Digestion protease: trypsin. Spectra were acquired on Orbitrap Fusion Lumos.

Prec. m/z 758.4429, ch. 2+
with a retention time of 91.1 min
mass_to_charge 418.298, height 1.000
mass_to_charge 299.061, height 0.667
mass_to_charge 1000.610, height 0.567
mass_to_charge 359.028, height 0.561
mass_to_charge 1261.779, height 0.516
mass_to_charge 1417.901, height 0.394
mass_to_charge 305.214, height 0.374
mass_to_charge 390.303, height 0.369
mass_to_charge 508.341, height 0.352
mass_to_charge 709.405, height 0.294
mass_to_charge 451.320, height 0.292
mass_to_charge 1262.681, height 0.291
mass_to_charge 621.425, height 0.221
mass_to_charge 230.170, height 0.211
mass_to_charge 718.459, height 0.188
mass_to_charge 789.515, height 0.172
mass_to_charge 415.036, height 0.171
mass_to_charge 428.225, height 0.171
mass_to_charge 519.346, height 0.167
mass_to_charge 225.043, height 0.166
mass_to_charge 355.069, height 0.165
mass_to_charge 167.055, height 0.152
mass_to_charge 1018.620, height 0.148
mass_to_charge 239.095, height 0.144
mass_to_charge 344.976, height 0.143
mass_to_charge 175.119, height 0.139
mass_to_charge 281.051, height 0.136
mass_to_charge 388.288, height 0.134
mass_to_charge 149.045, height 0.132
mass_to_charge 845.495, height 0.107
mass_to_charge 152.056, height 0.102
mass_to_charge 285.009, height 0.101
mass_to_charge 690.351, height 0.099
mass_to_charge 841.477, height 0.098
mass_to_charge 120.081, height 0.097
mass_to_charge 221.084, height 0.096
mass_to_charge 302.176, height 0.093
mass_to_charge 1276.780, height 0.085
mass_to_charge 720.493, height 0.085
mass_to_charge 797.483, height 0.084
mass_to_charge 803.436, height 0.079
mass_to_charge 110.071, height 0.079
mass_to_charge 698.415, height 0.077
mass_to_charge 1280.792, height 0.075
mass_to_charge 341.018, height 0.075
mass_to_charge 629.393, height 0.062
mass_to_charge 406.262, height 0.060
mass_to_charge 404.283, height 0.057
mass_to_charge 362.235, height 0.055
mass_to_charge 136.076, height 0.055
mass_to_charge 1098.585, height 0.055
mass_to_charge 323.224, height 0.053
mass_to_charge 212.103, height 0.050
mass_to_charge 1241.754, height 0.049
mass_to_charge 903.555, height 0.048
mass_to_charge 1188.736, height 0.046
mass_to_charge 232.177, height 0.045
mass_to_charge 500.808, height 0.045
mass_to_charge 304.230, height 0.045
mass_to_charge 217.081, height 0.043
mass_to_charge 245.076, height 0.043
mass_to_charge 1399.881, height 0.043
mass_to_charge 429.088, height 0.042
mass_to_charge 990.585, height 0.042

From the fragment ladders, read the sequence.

The precursor appears at m/z 758.4429 with charge 2+; its neutral mass is 1514.871 Da.

The y series is read from the C-terminus and starts from water plus a proton (19.018):
y1 451.320: +432.302 = K(+304.21)
y2 508.341: +57.021 = G
y3 621.425: +113.084 = L/I
y4 720.493: +99.068 = V
y ion 1098.585: +378.092 = an unassigned stretch
Subtracting the last y ion from MH+: 417.29 = L/I with the terminal +304.21

Reading the b ions from the N-terminus, with a proton (1.007) as the start:
b1 418.298: +417.291 = L/I with the terminal +304.21
b3 629.393: +211.095 = a gap, perhaps N + P

Given the precursor mass, the b ion at 629.393 and the y ion at 720.493 break bonds that are 167.00 apart: S(+79.97)

Together the steps give [+304.2071]-L[211.095]S[+79.9663]VLGK[+304.2071], with each open stretch written as its mass. L stands for leucine or isoleucine, which have the same mass.

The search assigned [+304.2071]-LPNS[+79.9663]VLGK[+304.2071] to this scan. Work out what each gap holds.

- PN: calculated 211.096, observed 211.095
The peptide's calculated mass is 1514.872 Da.

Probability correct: 99%
Peak annotations: intact tag (305.214), a1 (390.303), b1 (418.298), y1 (451.320), y7-H3PO4^2 (500.808), y2 (508.341), y3 (621.425), b3 (629.393), b4-H3PO4 (698.415), y4 (720.493), y5-H3PO4 (789.515), b5-H3PO4 (797.483), y6-H3PO4 (903.555), y7-H3PO4 (1000.610), y7 (1098.585)